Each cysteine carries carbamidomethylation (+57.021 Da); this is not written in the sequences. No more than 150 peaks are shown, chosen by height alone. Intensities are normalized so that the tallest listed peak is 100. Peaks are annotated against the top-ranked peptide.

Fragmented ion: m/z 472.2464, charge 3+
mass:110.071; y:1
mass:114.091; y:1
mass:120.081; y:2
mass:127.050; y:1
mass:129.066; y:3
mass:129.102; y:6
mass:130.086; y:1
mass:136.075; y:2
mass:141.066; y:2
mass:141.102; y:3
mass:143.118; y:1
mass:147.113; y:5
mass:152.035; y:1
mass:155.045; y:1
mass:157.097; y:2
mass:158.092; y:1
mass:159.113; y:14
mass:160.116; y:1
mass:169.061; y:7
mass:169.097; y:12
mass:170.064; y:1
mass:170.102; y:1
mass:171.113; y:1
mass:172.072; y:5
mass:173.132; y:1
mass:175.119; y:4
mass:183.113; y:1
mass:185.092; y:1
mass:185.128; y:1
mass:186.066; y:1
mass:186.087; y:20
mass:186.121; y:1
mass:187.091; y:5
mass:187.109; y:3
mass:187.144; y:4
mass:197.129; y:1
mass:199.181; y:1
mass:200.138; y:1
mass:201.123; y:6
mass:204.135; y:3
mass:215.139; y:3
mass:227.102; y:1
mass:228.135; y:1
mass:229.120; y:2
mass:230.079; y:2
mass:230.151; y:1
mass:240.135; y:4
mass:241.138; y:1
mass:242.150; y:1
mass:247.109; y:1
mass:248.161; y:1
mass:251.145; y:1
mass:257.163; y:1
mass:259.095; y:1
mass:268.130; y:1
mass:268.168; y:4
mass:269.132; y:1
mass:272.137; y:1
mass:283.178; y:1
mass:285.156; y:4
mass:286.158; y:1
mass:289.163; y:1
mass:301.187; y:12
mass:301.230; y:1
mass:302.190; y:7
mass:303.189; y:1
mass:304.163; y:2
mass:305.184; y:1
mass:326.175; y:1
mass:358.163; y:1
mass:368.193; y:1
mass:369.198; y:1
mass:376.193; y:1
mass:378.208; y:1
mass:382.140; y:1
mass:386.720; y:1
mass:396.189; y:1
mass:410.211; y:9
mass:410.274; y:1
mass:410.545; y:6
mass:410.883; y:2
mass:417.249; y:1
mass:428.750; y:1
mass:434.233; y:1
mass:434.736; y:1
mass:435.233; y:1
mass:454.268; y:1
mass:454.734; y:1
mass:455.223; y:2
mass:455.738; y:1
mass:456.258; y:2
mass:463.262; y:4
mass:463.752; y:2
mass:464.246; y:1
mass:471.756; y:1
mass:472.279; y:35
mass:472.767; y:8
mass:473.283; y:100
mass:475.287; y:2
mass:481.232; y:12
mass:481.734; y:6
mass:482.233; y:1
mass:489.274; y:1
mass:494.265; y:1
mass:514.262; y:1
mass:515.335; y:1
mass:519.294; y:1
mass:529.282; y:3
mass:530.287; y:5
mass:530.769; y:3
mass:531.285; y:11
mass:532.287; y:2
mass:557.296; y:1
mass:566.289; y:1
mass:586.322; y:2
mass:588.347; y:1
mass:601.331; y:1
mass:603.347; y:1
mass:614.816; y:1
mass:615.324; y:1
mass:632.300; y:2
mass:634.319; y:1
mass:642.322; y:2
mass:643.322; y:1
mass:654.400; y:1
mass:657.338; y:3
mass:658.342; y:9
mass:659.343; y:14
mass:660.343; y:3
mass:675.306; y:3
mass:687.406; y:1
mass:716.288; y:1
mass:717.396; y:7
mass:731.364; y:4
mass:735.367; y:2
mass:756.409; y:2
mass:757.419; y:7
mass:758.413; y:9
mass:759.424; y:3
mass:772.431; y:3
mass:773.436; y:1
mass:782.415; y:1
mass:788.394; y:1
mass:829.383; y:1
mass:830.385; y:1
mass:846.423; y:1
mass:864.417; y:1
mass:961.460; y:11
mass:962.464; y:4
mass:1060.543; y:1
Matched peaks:
| m/z | ion |
|---|---|
| 159.113 | a2 |
| 481.232 | y8 2+ |
| 169.097 | b2-H2O |
| 961.460 | y8 |
| 410.211 | y11 3+ |
| 410.545 | y11 3+ M+1 |
| 481.734 | y8 2+ M+1 |
| 175.119 | y1 |
| 962.464 | y8 M+1 |
| 268.168 | VPA internal |
| 530.769 | y9 2+ |
| 187.109 | b2 |
| 735.367 | y6 |
| 410.883 | y11 3+ M+2 |
| 454.268 | b5 |
| 634.319 | y5 |
| 519.294 | y4 |
| 614.816 | y11 2+ |
| 566.289 | y10 2+ |
| 158.092 | y1-NH3 |
| 494.265 | PAVPE internal |
| 864.417 | y7 |
| 482.233 | y8 2+ M+2 |
| 160.116 | a2 M+1 |
| 326.175 | VPE internal |
| 251.145 | y4-H2O 2+ |
| 170.102 | b2-H2O M+1 |
Top candidate: SVPAVPETDESKR
Estimated confidence: very strong, 99%
Formula: C59H99N17O23
Theoretical neutral mass: 1413.7100 Da
Precursor mass error: +5.2 ppm
Bond coverage: 9 of 12
Observed mass: 1413.717 Da
Termini: one end was not made by the enzyme

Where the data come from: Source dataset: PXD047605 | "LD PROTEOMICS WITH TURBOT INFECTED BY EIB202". The material is from Scophthalmus maximus. Conditions of this sample: material: liver lipid droplets; time: 48 hours post-injection; treatment: PBS injection (control). Cleavage enzyme: trypsin. Spectra were acquired by HCD fragmentation; the instrument was Q Exactive HF.